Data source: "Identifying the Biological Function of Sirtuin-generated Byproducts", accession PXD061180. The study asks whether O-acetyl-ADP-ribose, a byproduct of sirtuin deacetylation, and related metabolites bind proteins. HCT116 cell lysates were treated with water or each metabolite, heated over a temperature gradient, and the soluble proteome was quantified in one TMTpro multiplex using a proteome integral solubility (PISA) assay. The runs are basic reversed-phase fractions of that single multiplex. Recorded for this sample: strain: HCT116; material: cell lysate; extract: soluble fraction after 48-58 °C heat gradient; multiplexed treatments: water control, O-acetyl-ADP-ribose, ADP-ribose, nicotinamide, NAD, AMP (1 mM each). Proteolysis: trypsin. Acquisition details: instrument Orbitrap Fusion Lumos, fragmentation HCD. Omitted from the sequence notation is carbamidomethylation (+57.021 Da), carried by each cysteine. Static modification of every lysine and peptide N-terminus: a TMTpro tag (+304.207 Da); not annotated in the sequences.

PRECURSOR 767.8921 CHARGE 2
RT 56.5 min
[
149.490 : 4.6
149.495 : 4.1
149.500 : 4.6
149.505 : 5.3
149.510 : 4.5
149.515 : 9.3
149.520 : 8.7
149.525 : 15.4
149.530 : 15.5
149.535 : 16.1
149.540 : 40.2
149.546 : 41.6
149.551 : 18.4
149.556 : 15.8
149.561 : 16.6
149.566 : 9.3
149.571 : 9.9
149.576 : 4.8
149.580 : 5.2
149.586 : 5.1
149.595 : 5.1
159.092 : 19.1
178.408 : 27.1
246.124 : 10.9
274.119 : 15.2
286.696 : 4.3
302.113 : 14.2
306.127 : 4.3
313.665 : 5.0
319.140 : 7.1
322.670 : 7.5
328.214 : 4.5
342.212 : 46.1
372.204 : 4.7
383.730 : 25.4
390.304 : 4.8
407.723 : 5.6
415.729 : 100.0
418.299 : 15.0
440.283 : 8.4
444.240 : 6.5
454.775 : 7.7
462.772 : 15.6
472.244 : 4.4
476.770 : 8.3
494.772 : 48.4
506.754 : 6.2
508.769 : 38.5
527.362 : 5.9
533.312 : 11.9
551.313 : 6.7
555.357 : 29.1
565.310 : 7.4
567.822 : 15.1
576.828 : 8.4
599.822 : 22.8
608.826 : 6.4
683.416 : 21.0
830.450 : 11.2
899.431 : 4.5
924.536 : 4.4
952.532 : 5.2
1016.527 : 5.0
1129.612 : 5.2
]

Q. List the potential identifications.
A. LHQM[Oxidation]WLSWN - confident, 99%

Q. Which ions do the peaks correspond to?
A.
| m/z | ion |
|---|---|
| 319.140 | y2 |
| 418.299 | b1 |
| 555.357 | b2 |
| 683.416 | b3 |
| 830.450 | b4 |
| 415.729 | b4++ |
| 1016.527 | b5 |
| 508.769 | b5++ |
| 1129.612 | b6 |
| 565.310 | b6++ |
| 608.826 | b7++ |
| 302.113 | y2-NH3 |
| 952.532 | b5-CH4SO |
| 599.822 | b7-H2O++ |
| 390.304 | a1 |
| 527.362 | a2 |
| 159.092 | imm W |

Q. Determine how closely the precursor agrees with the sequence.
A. With a calculated m/z of 767.8934, the error comes to -1.7 ppm.